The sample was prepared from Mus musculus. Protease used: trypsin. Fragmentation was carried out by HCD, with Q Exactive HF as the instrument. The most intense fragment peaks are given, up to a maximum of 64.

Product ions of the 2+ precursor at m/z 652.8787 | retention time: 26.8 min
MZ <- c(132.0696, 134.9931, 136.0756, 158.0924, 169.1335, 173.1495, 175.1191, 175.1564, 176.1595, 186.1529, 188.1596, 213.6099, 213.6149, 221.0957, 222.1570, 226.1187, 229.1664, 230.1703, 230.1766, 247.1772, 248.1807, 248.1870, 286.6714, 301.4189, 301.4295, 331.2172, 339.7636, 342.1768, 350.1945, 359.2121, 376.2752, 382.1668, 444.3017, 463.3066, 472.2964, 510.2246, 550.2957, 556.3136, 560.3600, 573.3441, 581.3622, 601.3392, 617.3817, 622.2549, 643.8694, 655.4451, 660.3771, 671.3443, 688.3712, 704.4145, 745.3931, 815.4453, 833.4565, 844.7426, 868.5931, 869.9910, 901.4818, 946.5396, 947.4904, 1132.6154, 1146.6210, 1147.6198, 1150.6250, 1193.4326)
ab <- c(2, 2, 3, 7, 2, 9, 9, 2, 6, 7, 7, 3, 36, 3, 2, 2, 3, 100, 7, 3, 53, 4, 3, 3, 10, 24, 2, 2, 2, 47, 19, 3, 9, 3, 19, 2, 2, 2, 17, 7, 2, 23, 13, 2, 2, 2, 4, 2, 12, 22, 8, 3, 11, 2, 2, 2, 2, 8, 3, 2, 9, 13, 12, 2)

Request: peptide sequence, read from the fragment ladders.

The 2+ precursor ion, m/z 652.8787, has neutral mass 1303.743 Da.

The y series is read from the C-terminus and starts from water plus a proton (19.018):
y1 376.2752: +357.2574 = K(+229.16)
y2 463.3066: +87.0314 = S
y3 560.3600: +97.0534 = P
y4 617.3817: +57.0217 = G
y5 704.4145: +87.0328 = S
y6 833.4565: +129.0420 = E
y7 946.5396: +113.0831 = L/I
Step from the last y ion to MH+: 358.21 = E with the terminal +229.16

b ladder, starting at 1.007 for a proton, read from the N-terminus:
b1 359.2121: +358.2048 = E with the terminal +229.16
b2 472.2964: +113.0843 = L/I
b3 601.3392: +129.0428 = E
b4 688.3712: +87.0320 = S
b5 745.3931: +57.0219 = G
Step from the last b ion to MH+ less water: 541.35 = an unassigned stretch

The assignment is (+229.16)-EIESGPSK(+229.16), and calculation gives its mass as 1303.739 Da. These steps cannot tell L from I.

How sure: 99%
Peak identities: whole tag at 230.1703, b1 at 359.2121, a1 at 331.2172, b3 at 601.3392, y5 at 704.4145, y1 at 376.2752, b2 at 472.2964, y3 at 560.3600, y4 at 617.3817, b4 at 688.3712, y6 at 833.4565, a2 at 444.3017, b5 at 745.3931, y7 at 946.5396, a3 at 573.3441, a4 at 660.3771, y6-H2O at 815.4453, y2 at 463.3066, p-H2O++ at 643.8694